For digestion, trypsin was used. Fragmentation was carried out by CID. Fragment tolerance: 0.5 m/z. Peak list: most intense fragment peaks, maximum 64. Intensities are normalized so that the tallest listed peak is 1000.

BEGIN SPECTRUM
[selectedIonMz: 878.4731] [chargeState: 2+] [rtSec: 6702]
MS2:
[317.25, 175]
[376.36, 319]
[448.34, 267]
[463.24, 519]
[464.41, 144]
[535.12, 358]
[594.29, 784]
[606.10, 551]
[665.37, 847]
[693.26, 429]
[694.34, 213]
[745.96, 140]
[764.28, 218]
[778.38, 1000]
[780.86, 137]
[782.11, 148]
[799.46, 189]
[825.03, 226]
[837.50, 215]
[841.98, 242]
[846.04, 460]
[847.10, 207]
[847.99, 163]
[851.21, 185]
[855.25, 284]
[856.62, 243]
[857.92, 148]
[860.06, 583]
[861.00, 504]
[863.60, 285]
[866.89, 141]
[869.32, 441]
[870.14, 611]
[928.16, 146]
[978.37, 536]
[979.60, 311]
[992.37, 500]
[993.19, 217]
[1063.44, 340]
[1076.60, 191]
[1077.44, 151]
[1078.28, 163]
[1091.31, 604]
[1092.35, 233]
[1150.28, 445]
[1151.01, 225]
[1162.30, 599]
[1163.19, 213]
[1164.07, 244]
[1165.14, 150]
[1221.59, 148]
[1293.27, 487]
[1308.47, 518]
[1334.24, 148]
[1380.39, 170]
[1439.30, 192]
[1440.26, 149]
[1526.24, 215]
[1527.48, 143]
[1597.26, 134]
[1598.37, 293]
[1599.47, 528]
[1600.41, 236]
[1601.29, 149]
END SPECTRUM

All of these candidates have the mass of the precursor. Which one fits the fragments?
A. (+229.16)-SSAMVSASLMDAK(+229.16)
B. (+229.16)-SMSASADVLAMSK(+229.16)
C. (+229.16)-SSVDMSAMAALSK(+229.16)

B
b and y ions that find a matching peak: 9 for A, 22 for B and 6 for C.

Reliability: confident
Peak annotations: b1 (317.25), y1 (376.36), b2 (448.34), y2 (463.24), y2 iso1 (464.41), b3 (535.12), y3 (594.29), b4 (606.10), y4 (665.37), b5 (693.26), b5 iso1 (694.34), b6 (764.28), y5 (778.38), precursor-H2O++ (869.32), precursor-NH3++ (870.14), b8 (978.37), y7 (992.37), y7 iso1 (993.19), y8 (1063.44), b9 (1091.31), b9 iso1 (1092.35), y9 (1150.28), b10 (1162.30), b10 iso1 (1163.19), y10 (1221.59), b11 (1293.27), y11 (1308.47), b12 (1380.39)